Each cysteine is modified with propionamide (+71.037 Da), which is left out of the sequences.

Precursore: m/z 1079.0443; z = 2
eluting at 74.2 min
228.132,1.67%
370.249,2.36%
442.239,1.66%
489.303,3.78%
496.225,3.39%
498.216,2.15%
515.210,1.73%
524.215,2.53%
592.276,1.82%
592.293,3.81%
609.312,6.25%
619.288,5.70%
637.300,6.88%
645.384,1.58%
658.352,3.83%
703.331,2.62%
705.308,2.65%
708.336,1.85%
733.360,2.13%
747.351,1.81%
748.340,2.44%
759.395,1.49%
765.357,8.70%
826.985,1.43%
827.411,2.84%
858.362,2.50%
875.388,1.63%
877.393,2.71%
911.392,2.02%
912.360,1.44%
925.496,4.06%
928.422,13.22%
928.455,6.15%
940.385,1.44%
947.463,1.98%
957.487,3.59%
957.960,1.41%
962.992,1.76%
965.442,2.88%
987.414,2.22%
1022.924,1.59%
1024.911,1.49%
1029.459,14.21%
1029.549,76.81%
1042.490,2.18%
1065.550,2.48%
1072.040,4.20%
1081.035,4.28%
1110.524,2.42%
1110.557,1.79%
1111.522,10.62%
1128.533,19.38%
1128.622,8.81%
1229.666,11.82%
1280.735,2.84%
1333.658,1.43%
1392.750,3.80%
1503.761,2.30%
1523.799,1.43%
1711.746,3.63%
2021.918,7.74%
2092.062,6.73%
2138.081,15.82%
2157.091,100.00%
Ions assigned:
ion	m/z
y4	489.303
b5	524.215
b6-H2O	619.288
b6	637.300
y6	645.384
b7-H2O	747.351
b7-NH3	748.340
b7	765.357
b8-NH3	911.392
b8	928.422
b9	1029.459
y10	1029.549
b10-H2O	1110.524
b10-NH3	1111.522
b10	1128.533
y11	1128.622
y12	1229.666
y13	1392.750
y14-NH3	1503.761
precursor	2157.091
Proposed peptide: ATGM[+15.9949]FLQYTVPGTEGVTQLK
Certainty: good, 90%
Mods: oxidation on M4; Matched intensity: 69%; Bonds covered: 8 of 19; Protein: Zinc finger FYVE domain-containing protein 21 (ZFYVE21, Q9BQ24); Taxon: Homo sapiens; Residues the ladder does not order: A1-F5, P11-E14, G15-V16, T17-K20

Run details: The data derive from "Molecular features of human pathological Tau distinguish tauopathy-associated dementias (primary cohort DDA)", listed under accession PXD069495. Sampled organism(s): Homo sapiens. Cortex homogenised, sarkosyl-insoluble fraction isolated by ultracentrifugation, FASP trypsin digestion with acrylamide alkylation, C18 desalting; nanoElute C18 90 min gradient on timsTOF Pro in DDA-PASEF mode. The sample: material: cerebral cortex; clinical group: chronic traumatic encephalopathy; extract: sarkosyl-insoluble fraction. Protein digestion was performed with trypsin. MS/MS acquired on timsTOF Pro.